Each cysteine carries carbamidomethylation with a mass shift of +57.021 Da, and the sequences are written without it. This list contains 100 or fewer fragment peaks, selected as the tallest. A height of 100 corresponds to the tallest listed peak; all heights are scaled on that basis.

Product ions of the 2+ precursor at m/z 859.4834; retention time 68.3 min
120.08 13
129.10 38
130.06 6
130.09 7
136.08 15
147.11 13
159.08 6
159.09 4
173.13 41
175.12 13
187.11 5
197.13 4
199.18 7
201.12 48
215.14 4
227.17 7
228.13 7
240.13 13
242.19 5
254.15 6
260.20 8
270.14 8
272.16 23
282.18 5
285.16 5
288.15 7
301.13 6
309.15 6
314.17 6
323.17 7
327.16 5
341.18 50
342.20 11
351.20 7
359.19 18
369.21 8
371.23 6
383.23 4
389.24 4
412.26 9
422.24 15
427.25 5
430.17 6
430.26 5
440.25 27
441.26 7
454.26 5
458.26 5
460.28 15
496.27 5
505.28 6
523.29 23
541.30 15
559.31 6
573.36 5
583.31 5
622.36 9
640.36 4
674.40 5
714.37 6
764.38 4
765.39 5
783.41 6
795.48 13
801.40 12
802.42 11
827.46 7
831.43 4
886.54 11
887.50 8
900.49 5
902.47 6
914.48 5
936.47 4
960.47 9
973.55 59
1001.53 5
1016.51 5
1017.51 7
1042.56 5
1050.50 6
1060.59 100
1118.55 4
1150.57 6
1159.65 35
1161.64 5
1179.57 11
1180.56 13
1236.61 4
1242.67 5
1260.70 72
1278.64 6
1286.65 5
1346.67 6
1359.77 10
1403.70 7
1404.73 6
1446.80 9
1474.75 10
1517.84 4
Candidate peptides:
  SIASVTVSPTTTIAEIK (prob. 99%)
Chemical formula: C75H132N18O27
Theoretical neutral mass: 1716.9509 Da
Precursor error: +0.8 ppm
Intensity explained: 59%
Backbone bonds with an ion: 13 of 16
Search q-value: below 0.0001
Protein's organism: Nasonia vitripennis
Observed mass: 1716.952 Da
Explained peaks: 1060.59 is y10, 1260.70 is y12, 973.55 is y9, 341.18 is b4-H2O, 201.12 is b2, 173.13 is a2, 129.10 is y1-H2O, 1159.65 is y11, 440.25 is b5-H2O, 272.16 is b3, 359.19 is b4, 541.30 is b6-H2O, 460.28 is y4, 147.11 is y1, 1359.77 is y13, 1446.80 is y14, 270.14 is int SVT-H2O, 260.20 is y2, 288.15 is int SVT, 130.09 is y1-NH3, 559.31 is b6, 159.08 is int AS, 254.15 is b3-H2O, 314.17 is int IAE, 371.23 is y3-H2O, 573.36 is y5, 242.19 is y2-H2O, 187.11 is int SV, 430.26 is a5, 674.40 is y6, 458.26 is b5, 427.25 is int IAEI, 640.36 is b7-H2O, 389.24 is y3, 1517.84 is y15, 197.13 is int TI-H2O, 215.14 is int TI

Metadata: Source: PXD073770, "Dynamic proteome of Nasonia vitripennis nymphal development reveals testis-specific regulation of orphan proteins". The sample was taken from Nasonia vitripennis. Cleaved with trypsin. For these measurements the instrument was Q Exactive HF.